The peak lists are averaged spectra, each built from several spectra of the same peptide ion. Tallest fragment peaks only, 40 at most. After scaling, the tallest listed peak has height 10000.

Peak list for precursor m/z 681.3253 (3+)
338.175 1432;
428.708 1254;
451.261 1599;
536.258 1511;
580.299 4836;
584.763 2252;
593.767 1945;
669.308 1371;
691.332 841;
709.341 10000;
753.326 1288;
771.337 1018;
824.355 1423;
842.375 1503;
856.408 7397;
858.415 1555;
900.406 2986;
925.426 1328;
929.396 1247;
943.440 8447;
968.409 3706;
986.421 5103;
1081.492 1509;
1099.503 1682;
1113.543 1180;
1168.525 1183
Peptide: EIYNHNASGLSFEELYR [99%]
Chemical formula: C91H132N24O30 | Share of listed intensity explained: 94%
Fragment assignments:
y2: 338.175
y6 2+: 428.708
y3: 451.261
y4: 580.299
b11-H2O 2+: 584.763
b11 2+: 593.767
y5-H2O: 691.332
y5: 709.341
b6-H2O: 753.326
b6: 771.337
b7-H2O: 824.355
b7: 842.375
y6: 856.408
y15 2+: 900.406
y7-H2O: 925.426
b8: 929.396
y7: 943.440
b9-H2O: 968.409
b9: 986.421
b10-H2O: 1081.492
b10: 1099.503
y9: 1113.543
b11-H2O: 1168.525

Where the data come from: The sample was prepared from Zea mays. The fragments were produced by CID.